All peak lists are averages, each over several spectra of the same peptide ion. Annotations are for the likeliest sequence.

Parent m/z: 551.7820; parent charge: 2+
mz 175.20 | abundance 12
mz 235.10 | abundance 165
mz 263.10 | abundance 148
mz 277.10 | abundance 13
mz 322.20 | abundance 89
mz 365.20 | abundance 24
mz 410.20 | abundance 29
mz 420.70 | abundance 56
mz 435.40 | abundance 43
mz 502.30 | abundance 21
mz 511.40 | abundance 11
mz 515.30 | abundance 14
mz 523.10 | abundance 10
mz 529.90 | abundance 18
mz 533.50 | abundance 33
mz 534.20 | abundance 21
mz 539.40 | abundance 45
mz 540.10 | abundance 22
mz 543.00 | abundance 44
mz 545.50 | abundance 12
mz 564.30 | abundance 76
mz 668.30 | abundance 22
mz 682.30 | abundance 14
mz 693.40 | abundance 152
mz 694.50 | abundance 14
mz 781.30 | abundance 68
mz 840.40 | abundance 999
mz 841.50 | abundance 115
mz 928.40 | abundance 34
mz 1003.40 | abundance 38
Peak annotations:
175.20 → y1
322.20 → y2
435.40 → y3
564.30 → y4
693.40 → y5
840.40 → y6
420.70 → y6^2
1003.40 → y7
502.30 → y7^2
263.10 → b2
410.20 → b3
539.40 → b4
668.30 → b5
781.30 → b6
928.40 → b7
235.10 → a2
543.00 → precursor-18^2
694.50 → y5 13C
841.50 → y6 13C
Peptide: VYFEELFR - 0.99
Modified residues: none
Chemical formula: C54H75N11O14
Monoisotopic mass: 1101.5495 Da
Share of listed intensity explained: 92%
Backbone bonds with an ion: 7 of 7

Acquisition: Sample: Schizosaccharomyces pombe. Fragmentation was carried out by CID. Fragment m/z values are accurate only to about 0.5.